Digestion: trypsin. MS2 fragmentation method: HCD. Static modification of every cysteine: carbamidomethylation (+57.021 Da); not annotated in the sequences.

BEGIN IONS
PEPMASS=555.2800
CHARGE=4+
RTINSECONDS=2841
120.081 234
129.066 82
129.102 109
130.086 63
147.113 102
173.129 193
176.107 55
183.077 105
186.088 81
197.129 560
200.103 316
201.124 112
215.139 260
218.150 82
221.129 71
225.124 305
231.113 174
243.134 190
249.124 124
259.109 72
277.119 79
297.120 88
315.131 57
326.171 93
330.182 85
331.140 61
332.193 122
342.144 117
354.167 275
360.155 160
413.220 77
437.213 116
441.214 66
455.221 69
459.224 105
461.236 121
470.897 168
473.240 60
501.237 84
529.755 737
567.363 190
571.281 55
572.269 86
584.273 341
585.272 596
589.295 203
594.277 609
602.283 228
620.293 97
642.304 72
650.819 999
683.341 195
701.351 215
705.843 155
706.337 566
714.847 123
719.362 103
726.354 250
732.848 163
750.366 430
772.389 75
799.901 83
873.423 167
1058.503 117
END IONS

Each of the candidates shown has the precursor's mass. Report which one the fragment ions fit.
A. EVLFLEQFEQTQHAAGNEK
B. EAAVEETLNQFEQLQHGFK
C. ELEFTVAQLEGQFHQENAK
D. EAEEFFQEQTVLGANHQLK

ELEFTVAQLEGQFHQENAK (C). Looking at matched b and y ions, we get 3 for A, 3 for B, 18 for C and 1 for D.

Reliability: 90%
Fragment ions: 120.081 -> immonium F, 129.102 -> y1-18, 130.086 -> y1-17, 147.113 -> y1, 186.088 -> internal-GQ, 200.103 -> internal-AQ, 201.124 -> y2-17, 215.139 -> a2, 218.150 -> y2, 221.129 -> internal-FT-28, 225.124 -> b2-18, 231.113 -> internal-FT-18, 243.134 -> b2, 249.124 -> internal-FT, 259.109 -> internal-EF-18, 277.119 -> internal-EF, 297.120 -> internal-EGQ-18, 315.131 -> internal-EGQ, 332.193 -> y3, 354.167 -> b3-18, 437.213 -> y7^2+, 461.236 -> y4, 529.755 -> y9^2+, 571.281 -> y5-18, 572.269 -> y5-17, 585.272 -> y10-18^2+, 589.295 -> y5, 594.277 -> y10^2+, 602.283 -> b5-18, 620.293 -> b5, 642.304 -> y11-17^2+, 650.819 -> y11^2+, 701.351 -> b6-18, 705.843 -> y12-18^2+, 706.337 -> y12-17^2+, 714.847 -> y12^2+, 719.362 -> b6, 726.354 -> y6, 750.366 -> y13^2+, 772.389 -> b7-18, 799.901 -> y14^2+, 873.423 -> y7, 1058.503 -> y9